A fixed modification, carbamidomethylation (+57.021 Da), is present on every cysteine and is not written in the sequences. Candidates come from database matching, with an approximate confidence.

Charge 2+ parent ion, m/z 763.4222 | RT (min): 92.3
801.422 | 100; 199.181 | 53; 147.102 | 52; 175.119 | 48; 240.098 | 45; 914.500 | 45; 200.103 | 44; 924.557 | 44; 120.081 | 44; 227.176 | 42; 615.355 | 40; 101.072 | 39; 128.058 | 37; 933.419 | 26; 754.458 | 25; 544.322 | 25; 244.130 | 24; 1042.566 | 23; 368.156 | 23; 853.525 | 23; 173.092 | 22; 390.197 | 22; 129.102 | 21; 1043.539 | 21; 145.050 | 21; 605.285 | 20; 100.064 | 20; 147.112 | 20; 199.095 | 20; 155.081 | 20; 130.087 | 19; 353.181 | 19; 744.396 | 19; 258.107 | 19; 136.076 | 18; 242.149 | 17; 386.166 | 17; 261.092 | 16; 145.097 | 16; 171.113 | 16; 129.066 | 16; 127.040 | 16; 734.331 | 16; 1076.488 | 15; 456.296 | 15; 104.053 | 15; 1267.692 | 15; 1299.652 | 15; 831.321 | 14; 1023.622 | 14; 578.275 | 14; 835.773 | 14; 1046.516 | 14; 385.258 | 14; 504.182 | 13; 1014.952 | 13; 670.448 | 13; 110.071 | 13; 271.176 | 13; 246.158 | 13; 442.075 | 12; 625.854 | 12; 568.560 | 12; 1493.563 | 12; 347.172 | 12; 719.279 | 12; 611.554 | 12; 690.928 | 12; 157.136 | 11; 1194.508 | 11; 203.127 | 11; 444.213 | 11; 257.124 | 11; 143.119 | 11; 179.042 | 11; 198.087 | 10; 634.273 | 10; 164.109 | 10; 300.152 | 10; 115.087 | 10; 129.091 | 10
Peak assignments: y1 +R at 175.119, y5 at 544.322, y6 +A at 615.355, y7 +E at 744.396, y8 +G at 801.422, y9 +L at 914.500, y10 +Q at 1042.566, y12 +EQ at 1299.652, b2 +LL at 227.176, y2-NH3 at 271.176, a2 at 199.181, internal-AGA at 200.103, internal-GEA-H2O at 240.098, internal-GAQ at 257.124, internal-GEA at 258.107, internal-EQQ-H2O at 368.156, internal-EQQ at 386.166, imm(Q) at 101.072
Proposed sequence: LLEQQLGEAGAQLR
Match confidence: very strong, 99%
Calculated mass: 1524.8260 Da
Error: +2.5 ppm
Matched intensity: 36%
Bond coverage: 8 of 13
Source protein: Dynein heavy chain (CHLRE_01g021950v5, A0A2K3E6A9)
Protein positions: 4812-4825
Organism: Chlamydomonas reinhardtii
Precursor neutral mass: 1524.830 Da

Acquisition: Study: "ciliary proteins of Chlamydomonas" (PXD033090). Taxon: Chlamydomonas reinhardtii. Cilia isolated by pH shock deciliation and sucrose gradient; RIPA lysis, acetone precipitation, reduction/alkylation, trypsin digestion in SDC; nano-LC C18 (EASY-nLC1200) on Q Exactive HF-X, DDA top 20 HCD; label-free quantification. Experimental condition: strain: 21gr (CC-1690, mt+); genotype: wild type; material: cilia. Protease: trypsin. Fragment ions were generated by HCD.